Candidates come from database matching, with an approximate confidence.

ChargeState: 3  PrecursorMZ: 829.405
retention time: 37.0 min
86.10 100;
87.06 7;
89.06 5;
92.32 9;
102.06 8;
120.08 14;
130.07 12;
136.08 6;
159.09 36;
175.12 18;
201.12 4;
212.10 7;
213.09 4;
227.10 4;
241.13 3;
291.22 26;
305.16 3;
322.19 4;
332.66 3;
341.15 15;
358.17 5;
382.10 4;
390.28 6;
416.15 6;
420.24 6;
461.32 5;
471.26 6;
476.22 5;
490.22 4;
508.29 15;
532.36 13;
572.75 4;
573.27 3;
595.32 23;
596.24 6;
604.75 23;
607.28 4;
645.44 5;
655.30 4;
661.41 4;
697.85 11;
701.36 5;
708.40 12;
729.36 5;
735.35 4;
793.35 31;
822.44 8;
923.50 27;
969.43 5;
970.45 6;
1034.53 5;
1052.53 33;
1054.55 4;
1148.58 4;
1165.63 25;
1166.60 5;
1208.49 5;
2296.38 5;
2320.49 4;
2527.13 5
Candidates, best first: {"M(ox)K(itraq4)DEEWNDIIETNLSSVFR": 0.99}
Molecular formula: C105[13C]3H168N27[15N]O37S; Calculated mass: 2485.1917 Da; Matched intensity: 67%; Cleavages seen: 14 of 18; Precursor neutral mass: 2485.193 Da; Order not fixed by the main ion series: M1-K2, D3-E4, N7-D8, S16-V17
Assigned peaks: y1 at 175.12, y2 at 322.19, y4 at 508.29, y5 at 595.32, y6 at 708.40, y7 at 822.44, y8 at 923.50, y9 at 1052.53, y10 at 1165.63, b2 at 420.24, b4 2+ at 332.66, b5 at 793.35, b6 2+ at 490.22, b8 at 1208.49, b8 2+ at 604.75, y2-NH3 at 305.16, y9-H2O at 1034.53, y10-NH3 at 1148.58, b5-CH4SO at 729.36, b8-NH3 2+ at 596.24, internal LS at 201.12, internal WND at 416.15, L/I immonium at 86.10, N immonium at 87.06, E immonium at 102.06, F immonium at 120.08, W immonium at 159.09

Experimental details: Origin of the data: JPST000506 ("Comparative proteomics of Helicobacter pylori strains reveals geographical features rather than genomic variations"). The sample: organism: Helicobacter pylori. Proteins were cut into peptides with trypsin.